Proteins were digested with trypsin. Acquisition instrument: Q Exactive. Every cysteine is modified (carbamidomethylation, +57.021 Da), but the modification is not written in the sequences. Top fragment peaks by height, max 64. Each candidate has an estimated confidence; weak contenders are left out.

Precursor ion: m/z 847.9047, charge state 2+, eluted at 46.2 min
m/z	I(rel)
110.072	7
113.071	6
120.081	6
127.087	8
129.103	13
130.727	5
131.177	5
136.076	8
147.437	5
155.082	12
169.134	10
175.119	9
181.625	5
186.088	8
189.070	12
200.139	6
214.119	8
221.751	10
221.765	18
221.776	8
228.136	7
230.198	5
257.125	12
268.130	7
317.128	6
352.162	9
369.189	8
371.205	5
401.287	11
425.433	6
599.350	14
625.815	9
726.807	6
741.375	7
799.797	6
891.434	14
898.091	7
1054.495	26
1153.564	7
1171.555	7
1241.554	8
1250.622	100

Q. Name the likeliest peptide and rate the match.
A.
- GMAGQPVYSQCDLIR (99%)

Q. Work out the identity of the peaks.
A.
mz,ion
136.076,Y immonium
175.119,y1
186.088,GQ internal
189.070,b2
257.125,AGQ internal
317.128,b4
401.287,y3
625.815,y10^2
891.434,y7
1054.495,y8
1153.564,y9
1250.622,y10